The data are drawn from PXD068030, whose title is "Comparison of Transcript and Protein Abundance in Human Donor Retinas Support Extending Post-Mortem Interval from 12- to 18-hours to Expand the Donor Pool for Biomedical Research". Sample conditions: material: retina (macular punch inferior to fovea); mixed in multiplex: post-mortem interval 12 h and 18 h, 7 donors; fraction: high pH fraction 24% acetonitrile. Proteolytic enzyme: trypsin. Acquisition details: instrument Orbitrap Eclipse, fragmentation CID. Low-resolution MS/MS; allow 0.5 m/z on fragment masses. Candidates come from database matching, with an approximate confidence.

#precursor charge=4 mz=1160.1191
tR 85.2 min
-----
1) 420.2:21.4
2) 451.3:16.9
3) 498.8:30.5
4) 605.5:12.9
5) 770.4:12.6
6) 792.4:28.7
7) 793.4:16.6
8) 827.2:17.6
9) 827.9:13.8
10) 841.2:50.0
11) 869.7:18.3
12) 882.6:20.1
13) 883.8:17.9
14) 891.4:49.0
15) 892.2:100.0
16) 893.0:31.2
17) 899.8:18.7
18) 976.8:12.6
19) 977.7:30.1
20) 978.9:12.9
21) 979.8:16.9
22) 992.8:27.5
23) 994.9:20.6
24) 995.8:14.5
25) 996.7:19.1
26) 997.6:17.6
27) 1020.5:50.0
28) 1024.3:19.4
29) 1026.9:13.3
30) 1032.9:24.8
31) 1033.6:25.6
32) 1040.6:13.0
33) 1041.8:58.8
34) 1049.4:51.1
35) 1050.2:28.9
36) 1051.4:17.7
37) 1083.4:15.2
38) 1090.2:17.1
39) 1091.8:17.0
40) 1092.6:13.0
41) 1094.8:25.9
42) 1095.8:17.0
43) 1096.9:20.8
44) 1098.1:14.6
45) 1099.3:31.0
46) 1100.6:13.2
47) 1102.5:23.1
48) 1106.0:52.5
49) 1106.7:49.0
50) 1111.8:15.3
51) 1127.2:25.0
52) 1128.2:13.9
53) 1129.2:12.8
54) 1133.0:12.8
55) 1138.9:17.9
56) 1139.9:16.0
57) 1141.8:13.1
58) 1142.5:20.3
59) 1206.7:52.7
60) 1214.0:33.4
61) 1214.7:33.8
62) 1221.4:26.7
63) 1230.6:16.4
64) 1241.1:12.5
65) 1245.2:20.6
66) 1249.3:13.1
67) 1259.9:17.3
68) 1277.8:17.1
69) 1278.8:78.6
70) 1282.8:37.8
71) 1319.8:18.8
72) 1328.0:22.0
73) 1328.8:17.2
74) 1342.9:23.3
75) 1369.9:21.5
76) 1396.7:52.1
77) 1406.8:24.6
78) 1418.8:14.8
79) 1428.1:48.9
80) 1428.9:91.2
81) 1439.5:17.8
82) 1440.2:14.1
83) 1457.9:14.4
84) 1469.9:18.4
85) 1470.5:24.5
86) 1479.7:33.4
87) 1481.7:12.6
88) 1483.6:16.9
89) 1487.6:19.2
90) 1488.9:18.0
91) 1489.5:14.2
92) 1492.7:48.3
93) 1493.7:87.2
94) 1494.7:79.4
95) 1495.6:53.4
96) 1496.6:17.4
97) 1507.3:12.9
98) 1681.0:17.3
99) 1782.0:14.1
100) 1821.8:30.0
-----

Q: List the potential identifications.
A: [+304.2071]-DSLGDIDSEK[+304.2071]DSLNIVMDQGDTPTLEEDLK[+304.2071]K[+304.2071]
Match probability: 0.99

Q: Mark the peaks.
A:
mz,ion
420.2,b1
451.3,y1
498.8,y3(2+)
792.4,b5
793.4,b5+i
841.2,y9(2+)
977.7,y12(2+)
979.8,y3-17
992.8,b13(2+)
996.7,y3
1020.5,b7
1041.8,y13(2+)
1049.4,b14(2+)
1094.8,y4-17
1095.8,y4-17+i
1099.3,y14(2+)
1106.0,b15(2+)
1111.8,y4
1206.7,y24(3+)
1214.0,y16(2+)
1221.4,b17(2+)
1245.2,y25(3+)
1278.8,b18(2+)
1282.8,y26(3+)
1328.0,y18(2+)
1342.9,b19(2+)
1369.9,y6
1396.7,b30(3+)
1428.1,y20(2+)
1428.9,b21(2+)
1479.7,b22(2+)
1681.0,y9
1782.0,y10
1821.8,b28(2+)

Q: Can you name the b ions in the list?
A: b1, b5, b7, b13, b14, b15, b17, b18, b19, b21, b22, b28 and b30.

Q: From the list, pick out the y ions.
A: y1, y3, y4, y6, y9, y10, y12, y13, y14, y16, y18, y20, y24, y25 and y26.